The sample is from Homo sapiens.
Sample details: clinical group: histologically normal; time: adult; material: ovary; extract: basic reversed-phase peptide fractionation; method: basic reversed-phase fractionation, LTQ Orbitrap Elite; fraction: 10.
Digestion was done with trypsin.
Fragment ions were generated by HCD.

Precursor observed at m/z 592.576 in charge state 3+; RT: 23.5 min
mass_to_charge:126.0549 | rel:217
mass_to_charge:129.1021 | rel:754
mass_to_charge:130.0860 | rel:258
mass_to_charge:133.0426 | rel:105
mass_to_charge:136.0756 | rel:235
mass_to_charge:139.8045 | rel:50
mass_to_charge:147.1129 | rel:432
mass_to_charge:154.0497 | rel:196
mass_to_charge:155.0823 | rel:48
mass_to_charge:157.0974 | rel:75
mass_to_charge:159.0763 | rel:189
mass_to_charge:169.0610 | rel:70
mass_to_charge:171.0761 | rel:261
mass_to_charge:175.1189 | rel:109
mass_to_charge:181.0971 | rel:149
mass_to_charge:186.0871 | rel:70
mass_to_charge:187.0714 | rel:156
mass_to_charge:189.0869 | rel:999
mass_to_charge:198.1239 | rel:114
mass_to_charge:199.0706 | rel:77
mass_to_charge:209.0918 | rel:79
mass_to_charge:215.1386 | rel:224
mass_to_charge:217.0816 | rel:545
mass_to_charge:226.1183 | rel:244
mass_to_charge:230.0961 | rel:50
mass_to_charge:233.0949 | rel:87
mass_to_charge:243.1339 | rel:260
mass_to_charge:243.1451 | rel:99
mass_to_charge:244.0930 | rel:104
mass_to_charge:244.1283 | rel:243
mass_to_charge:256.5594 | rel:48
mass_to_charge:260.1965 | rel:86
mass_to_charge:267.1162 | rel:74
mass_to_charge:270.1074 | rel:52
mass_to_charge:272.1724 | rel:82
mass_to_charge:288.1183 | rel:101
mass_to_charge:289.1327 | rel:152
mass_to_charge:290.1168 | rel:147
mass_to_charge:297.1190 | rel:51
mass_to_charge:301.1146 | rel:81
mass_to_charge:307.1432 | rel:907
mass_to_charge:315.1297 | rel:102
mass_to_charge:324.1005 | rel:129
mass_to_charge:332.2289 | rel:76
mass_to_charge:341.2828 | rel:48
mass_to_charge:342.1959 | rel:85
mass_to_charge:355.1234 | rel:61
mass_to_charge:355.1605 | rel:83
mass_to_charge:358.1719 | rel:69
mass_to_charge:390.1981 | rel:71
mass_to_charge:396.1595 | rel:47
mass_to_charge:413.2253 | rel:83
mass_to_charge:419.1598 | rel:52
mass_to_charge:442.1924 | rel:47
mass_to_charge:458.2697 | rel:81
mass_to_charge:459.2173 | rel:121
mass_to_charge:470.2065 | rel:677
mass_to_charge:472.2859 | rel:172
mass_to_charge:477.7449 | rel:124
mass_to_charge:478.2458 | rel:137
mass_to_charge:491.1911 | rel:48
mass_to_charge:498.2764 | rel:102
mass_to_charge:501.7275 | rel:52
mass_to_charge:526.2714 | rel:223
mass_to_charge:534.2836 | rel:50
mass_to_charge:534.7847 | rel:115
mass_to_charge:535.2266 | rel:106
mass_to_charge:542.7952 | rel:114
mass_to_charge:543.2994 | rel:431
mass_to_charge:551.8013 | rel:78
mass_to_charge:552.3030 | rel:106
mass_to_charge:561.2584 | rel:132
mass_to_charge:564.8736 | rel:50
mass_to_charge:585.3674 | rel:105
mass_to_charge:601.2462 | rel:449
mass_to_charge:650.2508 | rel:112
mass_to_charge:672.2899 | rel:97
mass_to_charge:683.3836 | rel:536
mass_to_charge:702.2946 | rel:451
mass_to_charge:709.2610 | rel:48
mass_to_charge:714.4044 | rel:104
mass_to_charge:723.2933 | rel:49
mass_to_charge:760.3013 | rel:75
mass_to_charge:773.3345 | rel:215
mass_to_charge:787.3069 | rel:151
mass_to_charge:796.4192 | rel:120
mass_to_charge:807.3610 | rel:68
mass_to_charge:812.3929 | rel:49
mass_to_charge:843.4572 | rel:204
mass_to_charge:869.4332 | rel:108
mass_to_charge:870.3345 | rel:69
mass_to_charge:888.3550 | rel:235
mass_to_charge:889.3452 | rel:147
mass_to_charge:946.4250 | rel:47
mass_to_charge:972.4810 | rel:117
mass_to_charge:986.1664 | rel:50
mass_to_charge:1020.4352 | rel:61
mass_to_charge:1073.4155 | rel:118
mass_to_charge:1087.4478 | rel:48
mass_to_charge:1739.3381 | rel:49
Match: SENKN[Deamidated]EGQDATMYC[Carbamidomethyl]K - 0.75 or SENKNEGQ[Deamidated]DATMYC[Carbamidomethyl]K - 0.10 or SEN[Deamidated]KNEGQDATMYC[Carbamidomethyl]K - 0.10
Protein match: Neuroplastin (NPTN, Q9Y639)
Location: 246-260
Organism: Homo sapiens
Interpreted peaks (best match):
189.0869: a2
307.1432: y2
129.1021: y1-18
470.2065: y3
217.0816: b2
702.2946: y5
601.2462: y4
147.1129: y1
130.0860: y1-17
136.0756: Y immonium
773.3345: y6
289.1327: y2-18
290.1168: y2-17
459.2173: b4
650.2508: y11-18^2+
133.0426: C(cam) immonium
315.1297: EGQ internal
288.1183: DAT internal
301.1146: GQD internal
199.0706: b2-18
760.3013: b7
358.1719: NKN[Deamidated] internal
270.1074: DAT-18 internal
419.1598: DATM internal
297.1190: EGQ-18 internal
396.1595: TMY internal
442.1924: b4-17